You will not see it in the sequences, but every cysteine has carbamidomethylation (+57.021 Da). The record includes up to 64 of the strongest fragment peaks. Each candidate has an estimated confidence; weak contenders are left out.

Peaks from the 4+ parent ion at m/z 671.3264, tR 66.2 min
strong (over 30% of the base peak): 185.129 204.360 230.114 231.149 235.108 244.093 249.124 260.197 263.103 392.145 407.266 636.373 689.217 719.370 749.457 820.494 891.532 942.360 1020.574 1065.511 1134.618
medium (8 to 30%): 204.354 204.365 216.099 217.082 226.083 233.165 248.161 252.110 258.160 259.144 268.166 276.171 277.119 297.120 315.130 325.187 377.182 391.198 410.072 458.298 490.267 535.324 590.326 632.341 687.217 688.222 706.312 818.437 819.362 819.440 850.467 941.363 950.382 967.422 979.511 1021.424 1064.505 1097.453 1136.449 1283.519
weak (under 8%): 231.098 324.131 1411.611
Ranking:
- KFDEGRVDYDGEHNEAAITQFIK	99%
Mods: none; Molecular formula: C118H176N32O40; Monoisotopic mass: 2681.2722 Da; Intensity explained: 42%; Bonds covered: 12 of 22; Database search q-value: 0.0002; Measured neutral mass: 2681.276 Da
Fragment matches:
b4-NH3^2: 252.110
b2-H2O: 258.160
b2-NH3: 259.144
y2: 260.197
y4^2: 268.166
b2: 276.171
internal NEA-H2O: 297.120
internal NEA: 315.130
internal GEH: 324.131
internal TQF: 377.182
b3: 391.198
internal FDE: 392.145
y3: 407.266
internal ITQF: 490.267
y4: 535.324
y5: 636.373
b12^2: 706.312
y6: 749.457
y7: 820.494
y8: 891.532
b17^2: 967.422
y9: 1020.574
y10: 1134.618
b12: 1411.611

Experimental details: Cleavage enzyme: trypsin. Which instrument? Q Exactive.